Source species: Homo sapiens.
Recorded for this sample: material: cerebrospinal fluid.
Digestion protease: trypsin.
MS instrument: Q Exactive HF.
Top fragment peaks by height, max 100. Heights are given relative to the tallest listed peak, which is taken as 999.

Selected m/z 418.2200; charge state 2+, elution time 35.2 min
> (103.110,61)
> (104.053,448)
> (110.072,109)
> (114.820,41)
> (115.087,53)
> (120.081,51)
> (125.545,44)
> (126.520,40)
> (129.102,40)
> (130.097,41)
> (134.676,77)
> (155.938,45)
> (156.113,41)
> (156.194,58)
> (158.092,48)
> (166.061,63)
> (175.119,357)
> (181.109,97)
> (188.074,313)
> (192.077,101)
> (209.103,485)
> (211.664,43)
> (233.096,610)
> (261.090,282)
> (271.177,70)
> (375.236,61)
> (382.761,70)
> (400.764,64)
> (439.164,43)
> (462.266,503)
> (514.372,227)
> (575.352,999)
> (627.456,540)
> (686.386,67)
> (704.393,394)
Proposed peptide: MELSSLR
Probability correct: 99%
Alternatives: nothing close
Chemical formula: C34H62N10O12S
Precursor mass error: -1.8 ppm
Share of listed intensity explained: 58%
Bond coverage: 5 of 6
Neutral mass: 834.425 Da
Order not fixed by the main ion series: S5-L6
Assigned peaks: y5 575.352; a2 233.096; y4 462.266; immonium M 104.053; y6 704.393; y1 175.119; b2 261.090; y2-NH3 271.177; y6-H2O 686.386; y3 375.236; y1-NH3 158.092